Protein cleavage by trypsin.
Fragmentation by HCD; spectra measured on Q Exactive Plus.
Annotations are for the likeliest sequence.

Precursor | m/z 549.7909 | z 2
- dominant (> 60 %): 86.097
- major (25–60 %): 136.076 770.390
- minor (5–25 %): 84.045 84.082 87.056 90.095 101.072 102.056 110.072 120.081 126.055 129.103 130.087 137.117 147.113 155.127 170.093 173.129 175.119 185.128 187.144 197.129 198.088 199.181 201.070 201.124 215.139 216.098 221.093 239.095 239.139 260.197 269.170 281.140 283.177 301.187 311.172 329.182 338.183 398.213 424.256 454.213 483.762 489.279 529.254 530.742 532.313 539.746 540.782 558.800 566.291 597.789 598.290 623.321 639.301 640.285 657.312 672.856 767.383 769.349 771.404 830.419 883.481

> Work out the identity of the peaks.
86.097 -> immonium L/I; 770.390 -> y6; 657.312 -> y5; 101.072 -> immonium Q; 216.098 -> b3; 311.172 -> b4-H2O; 137.117 -> y1-H2O; 84.045 -> immonium E-H2O; 529.254 -> y4; 329.182 -> b4; 269.170 -> y2; 640.285 -> y5-NH3; 198.088 -> b3-H2O; 102.056 -> immonium E; 155.127 -> y1; 301.187 -> a4; 883.481 -> y7; 639.301 -> y5-H2O; 424.256 -> b5-H2O; 540.782 -> precursor-H2O^2+; 87.056 -> a2; 398.213 -> y3; 483.762 -> y8-H2O^2+

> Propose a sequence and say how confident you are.
GGTLIQMENK(+8)
Conf.: firm

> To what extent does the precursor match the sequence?
Against the calculated m/z of 549.7888, the error is +3.8 ppm.

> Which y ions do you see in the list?
y1, y2, y3, y4, y5, y6 and y7.

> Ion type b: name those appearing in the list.
b3 and b4.

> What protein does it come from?
UTP--glucose-1-phosphate uridylyltransferase (Ugp, Q9VSW1), residues 303 to 312 (other genes whose proteins hold it: 1).